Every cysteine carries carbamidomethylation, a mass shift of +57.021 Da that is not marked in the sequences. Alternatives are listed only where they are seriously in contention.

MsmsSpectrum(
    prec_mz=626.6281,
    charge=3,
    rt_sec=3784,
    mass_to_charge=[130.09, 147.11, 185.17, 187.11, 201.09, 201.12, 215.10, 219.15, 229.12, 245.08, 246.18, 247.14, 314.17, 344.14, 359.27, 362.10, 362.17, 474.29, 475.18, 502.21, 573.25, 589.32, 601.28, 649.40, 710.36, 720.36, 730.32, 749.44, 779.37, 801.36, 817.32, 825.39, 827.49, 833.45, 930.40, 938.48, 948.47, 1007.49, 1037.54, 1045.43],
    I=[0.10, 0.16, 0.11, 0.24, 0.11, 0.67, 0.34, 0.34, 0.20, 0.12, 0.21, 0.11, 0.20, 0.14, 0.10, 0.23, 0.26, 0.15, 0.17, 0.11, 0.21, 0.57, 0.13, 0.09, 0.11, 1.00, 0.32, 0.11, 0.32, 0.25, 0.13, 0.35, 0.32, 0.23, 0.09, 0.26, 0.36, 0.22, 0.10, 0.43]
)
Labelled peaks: y1 (147.11), y2 (246.18), y3 (359.27), y4 (474.29), y5 (589.32), y6 (720.36), y7 (833.45), y8 (948.47), b2 (229.12), b5 (601.28), b6 (730.32), b7 (801.36), b8 (930.40), b9 (1045.43), y1-NH3 (130.09), a2 (201.12), internal ED (245.08), internal DDI (344.14), internal MDD (362.10), internal DLMD (475.18), internal KEDE (502.21)
Rank 1: DLKEDEAQ[+0.9840]DLMDDIVK (very strong, 99%)
PTMs: deamidation on Q8
Molecular formula: C78H128N18O33S
Monoisotopic mass: 1876.8612 Da
Share of listed intensity explained: 59%
Backbone bonds with an ion: 12 of 15
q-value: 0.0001
Residues the ladder does not order: D1-L2, K3-D5

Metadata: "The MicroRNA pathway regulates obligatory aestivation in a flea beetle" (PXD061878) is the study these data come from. Source organism: Psylliodes chrysocephalus. Recorded for this sample: material: whole body, adult females (pool of 4). Proteolytic enzyme: trypsin. Precursors were fragmented using HCD; instrument: Q Exactive.